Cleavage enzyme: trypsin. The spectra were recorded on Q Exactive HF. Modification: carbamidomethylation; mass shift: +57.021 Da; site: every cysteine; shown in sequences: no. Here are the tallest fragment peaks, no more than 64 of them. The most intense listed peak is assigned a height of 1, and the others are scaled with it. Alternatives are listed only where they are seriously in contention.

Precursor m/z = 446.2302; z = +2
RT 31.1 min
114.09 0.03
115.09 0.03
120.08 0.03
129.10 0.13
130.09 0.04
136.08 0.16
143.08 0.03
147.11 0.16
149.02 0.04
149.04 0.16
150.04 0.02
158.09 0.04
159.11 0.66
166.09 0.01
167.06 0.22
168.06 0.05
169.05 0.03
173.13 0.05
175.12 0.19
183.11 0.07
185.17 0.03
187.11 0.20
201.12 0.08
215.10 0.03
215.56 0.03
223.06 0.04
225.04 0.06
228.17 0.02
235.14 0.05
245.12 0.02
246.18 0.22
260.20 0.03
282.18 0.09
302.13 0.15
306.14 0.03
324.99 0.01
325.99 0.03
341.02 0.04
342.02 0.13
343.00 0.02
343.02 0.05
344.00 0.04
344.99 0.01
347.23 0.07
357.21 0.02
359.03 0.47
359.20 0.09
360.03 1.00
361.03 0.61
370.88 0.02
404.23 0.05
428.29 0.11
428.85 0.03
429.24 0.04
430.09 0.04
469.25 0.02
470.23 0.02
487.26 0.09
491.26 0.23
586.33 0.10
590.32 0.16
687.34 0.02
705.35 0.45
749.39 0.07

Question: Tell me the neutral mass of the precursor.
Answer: With 1.00728 as the proton mass, (m/z − 1.00728) × 2 = 890.446 Da.

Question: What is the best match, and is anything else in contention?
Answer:
1. SVDVSSAAR, confident, 99%

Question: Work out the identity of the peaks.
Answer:
158.09: y1-NH3
159.11: a2
175.12: y1
187.11: b2
302.13: b3
404.23: y4
491.26: y5
590.32: y6
687.34: y7-H2O
705.35: y7